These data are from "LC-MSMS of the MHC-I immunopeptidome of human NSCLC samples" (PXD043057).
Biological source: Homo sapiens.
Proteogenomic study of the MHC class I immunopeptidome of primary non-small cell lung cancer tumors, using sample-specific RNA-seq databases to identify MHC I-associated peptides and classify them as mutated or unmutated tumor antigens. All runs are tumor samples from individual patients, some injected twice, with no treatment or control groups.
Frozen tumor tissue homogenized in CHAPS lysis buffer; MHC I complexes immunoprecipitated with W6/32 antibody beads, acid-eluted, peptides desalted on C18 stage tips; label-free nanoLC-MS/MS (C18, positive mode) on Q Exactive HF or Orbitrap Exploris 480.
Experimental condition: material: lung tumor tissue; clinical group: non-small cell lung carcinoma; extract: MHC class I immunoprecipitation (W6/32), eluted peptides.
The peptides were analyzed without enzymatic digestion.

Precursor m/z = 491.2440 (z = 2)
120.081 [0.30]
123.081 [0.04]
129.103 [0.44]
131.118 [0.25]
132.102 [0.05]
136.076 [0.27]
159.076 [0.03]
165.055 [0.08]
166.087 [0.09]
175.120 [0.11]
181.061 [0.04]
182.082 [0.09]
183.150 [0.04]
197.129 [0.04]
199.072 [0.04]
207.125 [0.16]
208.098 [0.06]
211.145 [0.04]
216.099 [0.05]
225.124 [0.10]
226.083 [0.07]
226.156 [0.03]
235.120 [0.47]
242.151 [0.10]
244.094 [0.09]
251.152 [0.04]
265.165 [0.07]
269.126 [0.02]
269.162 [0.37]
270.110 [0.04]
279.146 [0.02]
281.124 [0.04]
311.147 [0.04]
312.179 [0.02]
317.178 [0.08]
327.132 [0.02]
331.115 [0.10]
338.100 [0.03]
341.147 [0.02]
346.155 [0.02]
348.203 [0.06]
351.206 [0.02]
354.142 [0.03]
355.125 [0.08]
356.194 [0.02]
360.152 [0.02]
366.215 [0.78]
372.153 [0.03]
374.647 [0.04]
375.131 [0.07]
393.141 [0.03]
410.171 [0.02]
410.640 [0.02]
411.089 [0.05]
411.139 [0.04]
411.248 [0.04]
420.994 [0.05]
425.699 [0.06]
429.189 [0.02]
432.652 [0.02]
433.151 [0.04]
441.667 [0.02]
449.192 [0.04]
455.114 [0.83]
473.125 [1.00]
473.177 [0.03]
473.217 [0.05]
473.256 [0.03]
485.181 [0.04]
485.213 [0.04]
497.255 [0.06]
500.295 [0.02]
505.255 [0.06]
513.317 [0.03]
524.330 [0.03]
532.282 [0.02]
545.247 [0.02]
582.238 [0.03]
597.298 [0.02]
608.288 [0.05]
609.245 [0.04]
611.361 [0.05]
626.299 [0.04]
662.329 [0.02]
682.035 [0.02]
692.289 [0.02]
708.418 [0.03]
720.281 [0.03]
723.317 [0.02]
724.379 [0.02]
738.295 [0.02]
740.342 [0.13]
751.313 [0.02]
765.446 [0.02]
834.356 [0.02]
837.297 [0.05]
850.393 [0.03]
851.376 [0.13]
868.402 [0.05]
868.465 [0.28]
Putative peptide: IQNEMPHI
Match confidence: 99%
Molecular formula: C42H68N12O13S; Precursor mass error: -1.5 ppm; Bonds covered: 7 of 7; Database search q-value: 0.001; Protein's organism: Homo sapiens; Stretches of unproven order: none
Matched peaks: y1 132.102, y2 269.162, y3 366.215, y4 497.255, y5 626.299, y6 740.342, y7 868.402, b2 242.151, b3 356.194, b7 850.393, b7^2+ 425.699, y2-H2O 251.152, y3-H2O 348.203, y5-H2O 608.288, y6-NH3 723.317, y7-NH3 851.376, b2-NH3 225.124, QNE-H2O internal 354.142, QNE internal 372.153